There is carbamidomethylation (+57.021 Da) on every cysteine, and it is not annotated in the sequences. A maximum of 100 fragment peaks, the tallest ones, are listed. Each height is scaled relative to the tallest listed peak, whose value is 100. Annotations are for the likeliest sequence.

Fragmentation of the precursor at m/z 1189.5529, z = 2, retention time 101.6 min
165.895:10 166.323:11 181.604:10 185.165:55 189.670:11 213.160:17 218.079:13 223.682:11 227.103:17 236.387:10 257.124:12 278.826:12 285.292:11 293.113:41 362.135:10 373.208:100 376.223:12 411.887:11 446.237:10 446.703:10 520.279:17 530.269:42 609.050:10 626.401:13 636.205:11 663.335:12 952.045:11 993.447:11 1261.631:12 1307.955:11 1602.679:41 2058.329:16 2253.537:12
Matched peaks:
| m/z | ion |
|---|---|
| 373.21 | y3+ |
| 520.28 | y4+ |
| 1602.68 | y12+ |
| 213.16 | b2+ |
| 376.22 | b3+ |
| 663.34 | b6+ |
| 185.17 | a2+ |
| 227.10 | int(PE) |
| 293.11 | int(YE) |
Best candidate: VIYESAICCDYLEELFPEK, 90%
Modifications: only the fixed ones
Elemental formula: C107H160N22O35S2
Precursor error: +2.3 ppm
Share of listed intensity explained: 51%
Bond coverage: 6 of 18
Order not fixed by the main ion series: V1-I2, E4-A6, C8-L15, P17-K19

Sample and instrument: The proteins had been digested by trypsin. The data come from Q Exactive.